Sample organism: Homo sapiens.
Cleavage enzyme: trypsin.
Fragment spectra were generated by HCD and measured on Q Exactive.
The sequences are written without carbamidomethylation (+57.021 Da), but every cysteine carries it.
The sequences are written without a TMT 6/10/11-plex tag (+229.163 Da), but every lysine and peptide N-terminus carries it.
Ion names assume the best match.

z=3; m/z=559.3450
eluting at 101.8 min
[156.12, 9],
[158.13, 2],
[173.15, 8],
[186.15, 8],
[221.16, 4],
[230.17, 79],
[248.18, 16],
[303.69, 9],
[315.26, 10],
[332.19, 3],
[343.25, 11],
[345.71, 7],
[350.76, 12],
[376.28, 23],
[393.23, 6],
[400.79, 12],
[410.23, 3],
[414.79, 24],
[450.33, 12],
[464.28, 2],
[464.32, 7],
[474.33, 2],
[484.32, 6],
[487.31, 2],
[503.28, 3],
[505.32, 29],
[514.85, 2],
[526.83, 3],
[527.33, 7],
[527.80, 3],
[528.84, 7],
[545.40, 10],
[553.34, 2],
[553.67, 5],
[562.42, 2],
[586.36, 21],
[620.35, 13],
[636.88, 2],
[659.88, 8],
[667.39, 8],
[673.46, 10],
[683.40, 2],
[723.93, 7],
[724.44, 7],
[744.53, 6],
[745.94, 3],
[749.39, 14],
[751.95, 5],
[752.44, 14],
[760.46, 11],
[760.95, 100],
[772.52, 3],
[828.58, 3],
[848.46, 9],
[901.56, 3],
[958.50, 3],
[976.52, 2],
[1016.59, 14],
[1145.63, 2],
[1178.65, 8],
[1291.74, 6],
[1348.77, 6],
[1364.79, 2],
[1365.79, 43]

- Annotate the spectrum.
  230.17 -> cleaved tag, 505.32 -> y2, 414.79 -> b3²⁺, 376.28 -> y1, 586.36 -> b6²⁺, 749.39 -> y4, 620.35 -> y3, 350.76 -> b2²⁺, 343.25 -> b1, 315.26 -> a1, 848.46 -> y5, 667.39 -> y7²⁺, 528.84 -> b5²⁺, 464.32 -> b4²⁺, 553.67 -> prec-NH3³⁺, 958.50 -> y6-H2O, 828.58 -> b3, 976.52 -> y6, 487.31 -> y2-H2O, 553.34 -> prec-H2O³⁺

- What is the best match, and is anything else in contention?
  1. LKQVEDEK, probability 99%

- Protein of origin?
  Myosin-9 (MYH9, P35579), residues 1331 to 1338.

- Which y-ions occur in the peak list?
  y1, y2, y3, y4, y5, y6 and y7.